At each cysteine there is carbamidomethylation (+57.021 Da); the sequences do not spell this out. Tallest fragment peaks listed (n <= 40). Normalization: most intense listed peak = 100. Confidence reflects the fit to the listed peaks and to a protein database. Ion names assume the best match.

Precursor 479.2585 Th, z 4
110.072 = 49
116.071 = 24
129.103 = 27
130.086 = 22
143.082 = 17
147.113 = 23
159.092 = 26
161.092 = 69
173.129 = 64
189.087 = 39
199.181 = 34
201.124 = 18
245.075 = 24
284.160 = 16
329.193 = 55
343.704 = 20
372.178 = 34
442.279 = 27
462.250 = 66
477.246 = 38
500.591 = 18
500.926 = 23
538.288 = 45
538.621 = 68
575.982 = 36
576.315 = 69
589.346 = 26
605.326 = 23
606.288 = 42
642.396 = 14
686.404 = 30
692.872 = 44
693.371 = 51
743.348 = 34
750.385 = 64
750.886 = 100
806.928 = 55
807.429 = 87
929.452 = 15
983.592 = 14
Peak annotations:
110.072 → imm H
129.103 → y1-H2O
130.086 → y1-NH3
147.113 → y1
159.092 → imm W
161.092 → a2
173.129 → int SL-CO
189.087 → b2
201.124 → int SL
284.160 → b3-H2O
372.178 → y6++
462.250 → y12+++
477.246 → y4
500.591 → y13+++
500.926 → y13+++ isotope
538.288 → y14+++
538.621 → y14+++ isotope
575.982 → y15+++
576.315 → y15+++ isotope
606.288 → y5
692.872 → y12++
693.371 → y12++ isotope
743.348 → y6
750.385 → y13++
750.886 → y13++ isotope
806.928 → y14++
807.429 → y14++ isotope
929.452 → y8
Interpretation: TSLIDSRLVSVHESGWK
Match probability: 0.99
Not ruled out: none
Modifications: none | Elemental formula: C84H136N24O27 | Theoretical neutral mass: 1913.0007 Da | Error: +2.2 ppm | Matched intensity: 80% | Cleavages seen: 9 of 16 | Measured neutral mass: 1913.005 Da

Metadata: This sample is of Homo sapiens origin. The digestion used trypsin. The peptide ions were fragmented by HCD.